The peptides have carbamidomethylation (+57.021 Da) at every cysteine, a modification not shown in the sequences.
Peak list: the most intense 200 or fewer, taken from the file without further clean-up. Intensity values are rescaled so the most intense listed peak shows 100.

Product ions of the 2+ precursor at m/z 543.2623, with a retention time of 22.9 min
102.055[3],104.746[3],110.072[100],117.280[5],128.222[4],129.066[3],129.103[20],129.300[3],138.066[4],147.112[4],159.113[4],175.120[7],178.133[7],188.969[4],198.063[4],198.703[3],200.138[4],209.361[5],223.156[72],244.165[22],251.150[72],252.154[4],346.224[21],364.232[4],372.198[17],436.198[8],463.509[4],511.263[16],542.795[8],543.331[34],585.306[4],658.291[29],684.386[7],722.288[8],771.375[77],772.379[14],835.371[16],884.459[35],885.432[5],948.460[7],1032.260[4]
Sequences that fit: {"HLLNGDNM(+15.99)R": 0.99}
Mods: oxidation on M8; Precursor mass error: +1.5 ppm; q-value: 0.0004; Protein match: Presequence protease, mitochondrial (PITRM1, Q5JRX3); Species: Homo sapiens; Neutral mass: 1084.510 Da; Residues the ladder does not order: N4-D6, N7-M8
Ion assignments:
* 175.120 = y(1)
* 436.198 = y(3)
* 722.288 = y(6)
* 835.371 = y(7)
* 948.460 = y(8)
* 251.150 = b(2)
* 364.232 = b(3)
* 372.198 = y(3)-CH4SO
* 658.291 = y(6)-CH4SO
* 771.375 = y(7)-CH4SO
* 884.459 = y(8)-CH4SO
* 346.224 = b(3)-H2O
* 223.156 = a(2)
* 511.263 = parent-CH4SO(2+)
* 110.072 = Imm-H
* 252.154 = b(2)+i
* 772.379 = y(7)-CH4SO+i

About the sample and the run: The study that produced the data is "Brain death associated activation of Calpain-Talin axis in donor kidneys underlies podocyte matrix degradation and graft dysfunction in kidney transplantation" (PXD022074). Source species: Homo sapiens. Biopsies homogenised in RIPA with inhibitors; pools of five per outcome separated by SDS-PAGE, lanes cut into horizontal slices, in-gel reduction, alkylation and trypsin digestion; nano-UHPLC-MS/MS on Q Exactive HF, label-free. Experimental condition: run type: fraction series; material: kidney cortex biopsy, pooled; fraction: gel slice 07. The digesting enzyme was trypsin. Instrument used: Q Exactive HF.